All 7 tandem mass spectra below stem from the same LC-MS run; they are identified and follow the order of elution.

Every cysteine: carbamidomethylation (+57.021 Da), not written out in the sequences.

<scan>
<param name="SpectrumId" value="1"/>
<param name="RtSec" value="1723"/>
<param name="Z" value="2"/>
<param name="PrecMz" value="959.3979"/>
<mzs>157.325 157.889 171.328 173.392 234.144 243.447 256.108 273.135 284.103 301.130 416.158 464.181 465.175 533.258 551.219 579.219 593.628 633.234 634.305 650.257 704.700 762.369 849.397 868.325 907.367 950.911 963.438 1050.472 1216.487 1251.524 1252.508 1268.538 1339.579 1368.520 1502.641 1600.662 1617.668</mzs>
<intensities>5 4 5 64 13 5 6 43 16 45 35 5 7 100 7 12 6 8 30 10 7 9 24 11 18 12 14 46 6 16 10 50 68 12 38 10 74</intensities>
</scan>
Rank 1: NWDYAW[Dioxidation]SNSQTPSDSK (confidence 90%)
Error: -0.0 ppm
Matched intensity: 80%
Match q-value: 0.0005
Protein: Putative ABC transporter-binding protein (FEAC_27220, A0A0D8FQH5)
Neutral mass: 1916.781 Da
Peak assignments: 533.26 (y5) | 1617.67 (y14) | 1339.58 (y12) | 1268.54 (y11) | 1050.47 (y10) | 301.13 (b2) | 273.14 (a2) | 1502.64 (y13) | 416.16 (b3) | 634.31 (y6) | 849.40 (y8) | 1251.52 (y11-NH3) | 284.10 (b2-NH3) | 963.44 (y9) | 234.14 (y2) | 1368.52 (b11-NH3) | 579.22 (b4) | 868.33 (b6) | 650.26 (b5) | 762.37 (y7) | 633.23 (b5-NH3) | 465.18 (internal WDY)

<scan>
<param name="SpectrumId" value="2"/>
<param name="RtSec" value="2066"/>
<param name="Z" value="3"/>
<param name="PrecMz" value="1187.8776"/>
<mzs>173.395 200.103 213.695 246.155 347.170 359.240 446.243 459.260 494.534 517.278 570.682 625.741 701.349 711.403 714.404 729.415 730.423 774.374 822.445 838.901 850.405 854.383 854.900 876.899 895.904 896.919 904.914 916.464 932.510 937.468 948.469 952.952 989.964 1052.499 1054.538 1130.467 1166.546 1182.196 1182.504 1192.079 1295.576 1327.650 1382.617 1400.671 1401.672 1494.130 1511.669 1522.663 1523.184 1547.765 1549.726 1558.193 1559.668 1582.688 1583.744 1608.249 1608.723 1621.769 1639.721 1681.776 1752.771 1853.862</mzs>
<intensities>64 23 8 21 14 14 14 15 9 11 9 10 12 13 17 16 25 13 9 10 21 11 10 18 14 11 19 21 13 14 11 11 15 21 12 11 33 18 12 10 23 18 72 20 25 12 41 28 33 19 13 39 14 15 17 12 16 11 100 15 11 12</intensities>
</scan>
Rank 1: AQFVAGGERPAGCVFCTIGAESENDDSNYVIAR selected as M+1 (confidence 99%)
Matched intensity: 59%
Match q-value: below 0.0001
Protein: AP-4-A phosphorylase (FEAC_02630, A0A0D8FXM1)
Neutral mass: 3560.611 Da (M+1 peak)
Peak assignments: 1639.72 (y15) | 1382.62 (y12) | 1511.67 (y13) | 1558.19 (y29²⁺) | 1166.55 (y10) | 1522.66 (y28²⁺) | 1401.67 (b14 iso1) | 200.10 (b2) | 1295.58 (y11) | 1052.50 (y9) | 246.16 (y2) | 916.46 (b9) | 1400.67 (b14) | 904.91 (b17²⁺) | 1547.77 (b15) | 876.90 (y16²⁺) | 1582.69 (y14) | 989.96 (b19²⁺) | 347.17 (b3) | 937.47 (y8) | 446.24 (b4) | 895.90 (b17-H2O²⁺) | 359.24 (y3) | 774.37 (b15²⁺) | 1853.86 (y17) | 1752.77 (y16) | 952.95 (b18-NH3²⁺) | 517.28 (b5) | 854.38 (b16²⁺) | 822.45 (y7)

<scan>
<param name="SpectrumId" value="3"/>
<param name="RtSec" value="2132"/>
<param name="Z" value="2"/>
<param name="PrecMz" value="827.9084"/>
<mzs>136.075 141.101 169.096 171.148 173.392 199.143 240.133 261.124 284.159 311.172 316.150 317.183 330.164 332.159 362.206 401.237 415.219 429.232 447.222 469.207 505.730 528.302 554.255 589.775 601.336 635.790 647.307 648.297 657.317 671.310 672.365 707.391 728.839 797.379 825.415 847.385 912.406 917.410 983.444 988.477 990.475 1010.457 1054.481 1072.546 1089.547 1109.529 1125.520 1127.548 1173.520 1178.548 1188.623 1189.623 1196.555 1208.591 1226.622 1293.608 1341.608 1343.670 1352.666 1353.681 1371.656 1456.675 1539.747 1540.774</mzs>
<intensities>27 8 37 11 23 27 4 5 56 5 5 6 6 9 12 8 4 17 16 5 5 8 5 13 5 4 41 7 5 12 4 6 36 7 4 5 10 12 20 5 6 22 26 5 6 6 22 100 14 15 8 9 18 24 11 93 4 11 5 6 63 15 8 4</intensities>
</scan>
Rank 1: VVYPAAAADASAVYPAP + a sodium ion in place of a proton (+21.982 Da) (site open) (confidence 90%)
Protein: Leucine-specific-binding protein (livK, A0A0D8FQH3)
Neutral mass: 1653.802 Da
Peak assignments: 1293.61 (y14) | 1371.66 (b14) | 284.16 (y3) | 169.10 (y2-H2O) | 136.08 (Imm-Y) | 199.14 (b2) | 1054.48 (y11) | 1208.59 (b13) | 1125.52 (y12) | 983.44 (y10) | 1196.56 (y13) | 447.22 (y4) | 1178.55 (y13-H2O) | 1456.68 (y15) | 362.21 (b3) | 171.15 (a2) | 912.41 (y9) | 332.16 (internal YPA) | 1539.75 (b16) | 1109.53 (b12) | 261.12 (internal YP) | 601.34 (b6) | 311.17 (internal PAAA) | 240.13 (internal PAA) | 672.37 (b7)

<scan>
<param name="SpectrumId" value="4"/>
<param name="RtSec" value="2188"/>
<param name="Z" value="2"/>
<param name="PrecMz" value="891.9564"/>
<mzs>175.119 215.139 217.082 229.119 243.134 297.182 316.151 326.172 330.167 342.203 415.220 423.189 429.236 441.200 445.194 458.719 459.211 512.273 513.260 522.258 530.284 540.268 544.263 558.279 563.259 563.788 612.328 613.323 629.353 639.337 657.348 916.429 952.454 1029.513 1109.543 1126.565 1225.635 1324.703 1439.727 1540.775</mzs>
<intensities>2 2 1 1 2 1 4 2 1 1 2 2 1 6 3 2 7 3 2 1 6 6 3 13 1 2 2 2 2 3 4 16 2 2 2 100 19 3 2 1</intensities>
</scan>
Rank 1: ELTDVVPLPQQSWDR (confidence 99%)
Error: +1.9 ppm
Matched intensity: 90%
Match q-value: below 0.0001
Protein: Bacterial extracellular solute-binding protein (FEAC_02050, A0A0D8FX36)
Neutral mass: 1781.898 Da
Termini: one end was not made by the enzyme
Peak assignments: 1126.57 (y9) | 1225.64 (y10) | 916.43 (y7) | 558.28 (b5) | 459.21 (b4) | 441.20 (b4-H2O) | 540.27 (b5-H2O) | 530.28 (a5) | 657.35 (b6) | 316.15 (internal TDV) | 639.34 (b6-H2O) | 1324.70 (y11) | 1439.73 (y12) | 215.14 (a2) | 458.72 (y7²⁺) | 613.32 (y10²⁺) | 563.79 (y9²⁺) | 1029.51 (y8) | 243.13 (b2) | 1109.54 (y9-NH3) | 629.35 (a6) | 326.17 (b3-H2O) | 415.22 (internal TDVV) | 175.12 (y1) | 217.08 (internal TD) | 1540.78 (y13) | 330.17 (internal LTD) | 429.24 (internal LTDV) | 563.26 (y4)

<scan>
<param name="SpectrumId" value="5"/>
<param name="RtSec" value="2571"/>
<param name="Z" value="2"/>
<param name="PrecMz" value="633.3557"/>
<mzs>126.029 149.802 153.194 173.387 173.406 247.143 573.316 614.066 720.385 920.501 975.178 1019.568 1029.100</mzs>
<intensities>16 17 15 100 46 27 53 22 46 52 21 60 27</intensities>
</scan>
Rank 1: VFVSLFPGFPR (confidence 90%)
Error: +0.0 ppm
Matched intensity: 47%
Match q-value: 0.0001
Protein: (S)-3-amino-2-methylpropionate transaminase (davT1, A0A0D8FYL7)
Neutral mass: 1264.697 Da
Termini: one end was not made by the enzyme
Peak assignments: 1019.57 (y9) | 573.32 (y5) | 920.50 (y8) | 720.39 (y6) | 247.14 (b2)

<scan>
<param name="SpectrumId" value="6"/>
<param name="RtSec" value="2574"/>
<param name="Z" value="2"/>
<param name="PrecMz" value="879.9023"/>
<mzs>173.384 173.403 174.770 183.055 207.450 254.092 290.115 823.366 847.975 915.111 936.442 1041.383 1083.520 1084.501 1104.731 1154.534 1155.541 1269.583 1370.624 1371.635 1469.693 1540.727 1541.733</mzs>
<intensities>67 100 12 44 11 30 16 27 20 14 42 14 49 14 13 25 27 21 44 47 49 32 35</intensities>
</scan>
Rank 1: W[Dioxidation]AVTDAFLDEFGAER (confidence 90%)
Error: +0.2 ppm
Matched intensity: 55%
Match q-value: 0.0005
Protein: TIGR04255 family protein (FEAC_15140, A0A0D8FWV6)
Neutral mass: 1757.790 Da
Peak assignments: 1469.69 (y13) | 1083.52 (y9) | 1371.64 (y12 iso1) | 1370.62 (y12) | 936.44 (b8) | 1541.73 (y14 iso1) | 1540.73 (y14) | 823.37 (b7) | 1155.54 (y10 iso1) | 1154.53 (y10) | 1269.58 (y11) | 290.12 (b2)

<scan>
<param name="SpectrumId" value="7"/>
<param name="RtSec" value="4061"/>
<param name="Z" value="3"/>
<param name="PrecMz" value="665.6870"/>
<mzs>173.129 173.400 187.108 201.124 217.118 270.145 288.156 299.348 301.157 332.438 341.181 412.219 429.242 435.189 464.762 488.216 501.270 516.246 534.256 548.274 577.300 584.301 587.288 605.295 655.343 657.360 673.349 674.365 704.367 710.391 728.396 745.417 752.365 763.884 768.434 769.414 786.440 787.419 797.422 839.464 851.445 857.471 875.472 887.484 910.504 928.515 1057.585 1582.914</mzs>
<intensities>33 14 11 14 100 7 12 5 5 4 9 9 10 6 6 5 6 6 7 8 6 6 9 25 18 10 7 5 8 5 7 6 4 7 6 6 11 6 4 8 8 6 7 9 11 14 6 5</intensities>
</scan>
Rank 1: SLSAAATAIAAFVGFTEVAPT (confidence 90%)
Error: +1.6 ppm
Matched intensity: 57%
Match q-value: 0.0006
Protein: Phage tail sheath protein (FEAC_28460, A0A0D8FR14)
Neutral mass: 1994.039 Da
Termini: one end was not made by the enzyme
Peak assignments: 217.12 (y2) | 173.13 (a2) | 655.34 (b8-H2O) | 928.52 (b11) | 201.12 (b2) | 288.16 (b3) | 786.44 (b9) | 910.50 (b11-H2O) | 412.22 (b5-H2O) | 341.18 (b4-H2O) | 839.46 (b10-H2O) | 270.15 (b3-H2O) | 673.35 (b8) | 584.30 (b7-H2O) | 857.47 (b10) | 435.19 (internal GFTE) | 768.43 (b9-H2O) | 1057.59 (b12-H2O) | 501.27 (b6)

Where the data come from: Sampled organism(s): Ferrimicrobium acidiphilum DSM 19497. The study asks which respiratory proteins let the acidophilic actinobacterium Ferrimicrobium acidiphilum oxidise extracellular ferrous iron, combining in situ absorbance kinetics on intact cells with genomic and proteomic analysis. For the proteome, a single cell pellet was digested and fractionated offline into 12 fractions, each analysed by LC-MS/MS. Conditions of this sample: run type: fraction series; strain: DSM 19497; material: cells; fraction: basic reverse phase fraction 09. The protease here was trypsin. These are HCD spectra acquired on Orbitrap Fusion.